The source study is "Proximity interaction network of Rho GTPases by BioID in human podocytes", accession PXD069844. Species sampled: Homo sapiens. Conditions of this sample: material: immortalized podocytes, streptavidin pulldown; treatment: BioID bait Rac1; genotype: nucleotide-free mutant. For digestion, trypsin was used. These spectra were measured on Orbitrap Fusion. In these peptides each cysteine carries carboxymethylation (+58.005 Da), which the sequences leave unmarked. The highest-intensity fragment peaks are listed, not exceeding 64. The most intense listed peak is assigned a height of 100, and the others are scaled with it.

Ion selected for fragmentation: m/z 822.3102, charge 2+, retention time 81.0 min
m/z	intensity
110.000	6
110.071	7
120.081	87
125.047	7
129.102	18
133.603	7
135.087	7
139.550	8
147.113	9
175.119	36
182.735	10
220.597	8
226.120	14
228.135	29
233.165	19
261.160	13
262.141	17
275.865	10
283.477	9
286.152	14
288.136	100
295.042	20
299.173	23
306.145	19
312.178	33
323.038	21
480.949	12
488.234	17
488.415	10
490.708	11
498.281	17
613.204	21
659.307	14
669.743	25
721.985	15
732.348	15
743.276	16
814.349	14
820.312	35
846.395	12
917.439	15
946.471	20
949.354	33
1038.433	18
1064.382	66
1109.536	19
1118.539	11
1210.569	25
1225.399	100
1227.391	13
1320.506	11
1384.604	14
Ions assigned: y1 +R at 175.119 | y2 +H at 312.178 | y4 +SV at 498.281 | y6 +CC at 820.312 | y7 +E at 949.354 | y8 +D at 1064.382 | y9 +C at 1225.399 | y9(2+) at 613.204 | y10(2+) +L at 669.743 | y11(2+) +F at 743.276 | b3 +GTF at 306.145 | b3-H2O at 288.136 | internal FL-CO at 233.165 | internal FL at 261.160 | internal CC-CO at 295.042 | internal CC at 323.038 | immonium H at 110.071 | immonium F at 120.081
Plausible peptides:
- GTFLCDECCSVHR 0.99
Mods: only the fixed ones
Mass error: -0.2 ppm
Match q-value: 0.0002
Protein match: ARF GTPase-activating protein GIT2 (GIT2, Q14161)
Observed mass: 1642.606 Da